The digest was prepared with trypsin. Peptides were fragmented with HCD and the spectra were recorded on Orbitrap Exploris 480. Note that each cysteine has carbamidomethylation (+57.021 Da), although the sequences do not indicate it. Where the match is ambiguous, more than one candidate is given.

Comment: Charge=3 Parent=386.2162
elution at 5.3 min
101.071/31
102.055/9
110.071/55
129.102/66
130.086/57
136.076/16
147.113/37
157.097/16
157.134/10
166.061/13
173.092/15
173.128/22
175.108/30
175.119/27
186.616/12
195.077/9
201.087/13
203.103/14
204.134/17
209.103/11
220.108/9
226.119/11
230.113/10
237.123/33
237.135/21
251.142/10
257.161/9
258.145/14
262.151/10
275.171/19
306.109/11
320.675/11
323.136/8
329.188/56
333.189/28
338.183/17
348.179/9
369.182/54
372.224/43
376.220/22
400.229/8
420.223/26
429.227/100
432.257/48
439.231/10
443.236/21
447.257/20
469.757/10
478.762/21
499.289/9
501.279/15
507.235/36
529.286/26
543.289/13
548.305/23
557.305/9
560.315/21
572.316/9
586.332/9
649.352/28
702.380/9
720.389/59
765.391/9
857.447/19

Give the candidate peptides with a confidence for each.
  KVAEATGQPAGK [99%]

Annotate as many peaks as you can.
101.071,imm(Q)
102.055,imm(E)
129.102,y1-H2O
130.086,y1-NH3
147.113,y1
186.616,y4(2+)
204.134,y2
257.161,y3-H2O
258.145,y3-NH3
275.171,y3
320.675,y7-H2O(2+)
372.224,y4
499.289,b5
557.305,y6

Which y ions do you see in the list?
y1, y2, y3, y4 and y6.

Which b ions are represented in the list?
b5.